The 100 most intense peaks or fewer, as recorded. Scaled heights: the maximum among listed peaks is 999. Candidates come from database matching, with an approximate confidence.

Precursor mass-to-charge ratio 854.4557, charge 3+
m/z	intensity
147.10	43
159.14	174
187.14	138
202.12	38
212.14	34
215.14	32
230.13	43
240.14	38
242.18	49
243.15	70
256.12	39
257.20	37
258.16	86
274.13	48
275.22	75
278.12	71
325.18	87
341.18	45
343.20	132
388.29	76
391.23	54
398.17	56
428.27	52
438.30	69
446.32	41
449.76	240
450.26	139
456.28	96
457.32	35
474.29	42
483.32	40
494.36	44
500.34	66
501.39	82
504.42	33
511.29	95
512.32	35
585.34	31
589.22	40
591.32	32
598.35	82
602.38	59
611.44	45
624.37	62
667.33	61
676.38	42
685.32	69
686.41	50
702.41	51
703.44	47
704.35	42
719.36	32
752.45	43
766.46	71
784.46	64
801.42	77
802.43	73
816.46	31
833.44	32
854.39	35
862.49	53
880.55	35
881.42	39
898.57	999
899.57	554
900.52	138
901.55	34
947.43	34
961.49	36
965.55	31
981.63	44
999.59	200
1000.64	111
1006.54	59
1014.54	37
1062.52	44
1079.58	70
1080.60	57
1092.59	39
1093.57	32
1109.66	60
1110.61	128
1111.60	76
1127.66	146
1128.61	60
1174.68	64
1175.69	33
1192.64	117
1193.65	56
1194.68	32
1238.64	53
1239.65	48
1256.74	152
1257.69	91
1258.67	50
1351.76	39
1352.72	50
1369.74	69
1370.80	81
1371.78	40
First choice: SVSSIQTVYNILEQTPGNELIQK, very high, 99%
PTMs: none; Formula: C112H185N29O39; Error: +2.7 ppm; Bond coverage: 16 of 22; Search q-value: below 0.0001; Species: Nitrosopumilus maritimus; Neutral mass: 2560.345 Da; Order not fixed by the main ion series: S1-V2, S4-I5, T7-Y9, G17-E19
Assignments: 147.10 = y1 +K | 275.22 = y2 +Q | 388.29 = y3 +I | 501.39 = y4 +L | 801.42 = y7 +GNE | 898.57 = y8 +P | 449.76 = y8 2+ | 999.59 = y9 +T | 1127.66 = y10 +Q | 1256.74 = y11 +E | 1369.74 = y12 +L | 187.14 = b2 +SV | 274.13 = b3 +S | 474.29 = b5 +SI | 602.38 = b6 +Q | 965.55 = b9 +TVY | 1079.58 = b10 +N | 1192.64 = b11 +I | 258.16 = y2-NH3 | 1109.66 = y10-H2O | 1110.61 = y10-NH3 | 343.20 = b4-H2O | 456.28 = b5-H2O | 585.34 = b6-NH3 | 1062.52 = b10-NH3 | 1174.68 = b11-H2O | 159.14 = a2 | 457.32 = b5-H2O isotope | 899.57 = y8 isotope | 1000.64 = y9 isotope | 1080.60 = b10 isotope | 1111.60 = y10-NH3 isotope | 1128.61 = y10 isotope | 1193.65 = b11 isotope | 1257.69 = y11 isotope

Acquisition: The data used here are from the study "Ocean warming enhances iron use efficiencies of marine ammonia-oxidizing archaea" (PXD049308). Species: Nitrosopumilus maritimus SCM1. Experimental condition: strain: SCM1; material: whole cells; medium: trace metal clean medium with 1 mM ammonia. The protease here was trypsin. Acquired on Orbitrap Fusion. Fragment m/z values are accurate only to about 0.5.